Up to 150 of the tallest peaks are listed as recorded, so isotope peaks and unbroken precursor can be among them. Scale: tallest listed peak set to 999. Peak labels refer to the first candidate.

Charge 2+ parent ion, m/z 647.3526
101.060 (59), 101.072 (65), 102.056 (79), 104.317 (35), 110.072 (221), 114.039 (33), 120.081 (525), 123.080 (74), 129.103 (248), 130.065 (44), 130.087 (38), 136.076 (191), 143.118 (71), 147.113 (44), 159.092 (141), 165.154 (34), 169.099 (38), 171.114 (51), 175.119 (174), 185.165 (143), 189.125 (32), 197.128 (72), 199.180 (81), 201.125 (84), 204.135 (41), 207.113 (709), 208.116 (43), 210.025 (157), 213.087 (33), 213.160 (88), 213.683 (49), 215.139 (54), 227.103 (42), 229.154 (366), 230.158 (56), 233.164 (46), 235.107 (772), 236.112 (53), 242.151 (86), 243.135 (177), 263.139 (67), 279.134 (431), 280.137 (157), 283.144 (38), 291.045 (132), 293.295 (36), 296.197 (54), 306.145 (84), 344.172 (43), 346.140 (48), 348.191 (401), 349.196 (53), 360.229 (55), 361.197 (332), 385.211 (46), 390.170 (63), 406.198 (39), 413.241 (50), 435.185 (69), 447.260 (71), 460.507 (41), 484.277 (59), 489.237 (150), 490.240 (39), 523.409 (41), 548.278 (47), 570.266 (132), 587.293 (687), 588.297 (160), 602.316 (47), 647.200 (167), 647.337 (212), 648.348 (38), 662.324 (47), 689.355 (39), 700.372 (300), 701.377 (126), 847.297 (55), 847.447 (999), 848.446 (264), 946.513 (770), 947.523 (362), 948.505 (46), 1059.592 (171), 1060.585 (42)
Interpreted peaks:
y1 175.119
y2 361.197
y4 587.293
y5 700.372
y6 847.447
y7 946.513
y8 1059.592
b2 235.107
b3 348.191
b4 447.260
y2-NH3 344.172
y4-NH3 570.266
a2 207.113
internal-IV-CO 185.165
internal-IV 213.160
internal-PE 227.103
internal-FIV 360.229
imm(E) 102.056
imm(F) 120.081
imm(W) 159.092
a2 13C 208.116
b2 13C 236.112
b3 13C 349.196
y4 13C 588.297
y5 13C 701.377
y6 13C 848.446
y7 13C 947.523
Matches:
1. SFIVFIPEWR (confidence 0.99)
PTMs: none
Formula: C65H92N14O14
Calculated monoisotopic mass: 1292.6917 Da
Precursor error: -0.8 ppm
Explained intensity: 61%
Bond coverage: 7 of 9
From protein: mRNA (2'-O-methyladenosine-N(6)-)-methyltransferase (PCIF1, Q9H4Z3)
Protein positions: 580-589
Organism: Homo sapiens
Measured neutral mass: 1292.691 Da
Order not shown by the fragments: S1-F2, P7-E8

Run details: Source organism: Homo sapiens. The sample: material: lung tissue; clinical group: lung adenocarcinoma tumor; method: nanoLC-MS/MS, Q Exactive Plus, data-dependent, label-free. For these spectra the fragmentation method was HCD.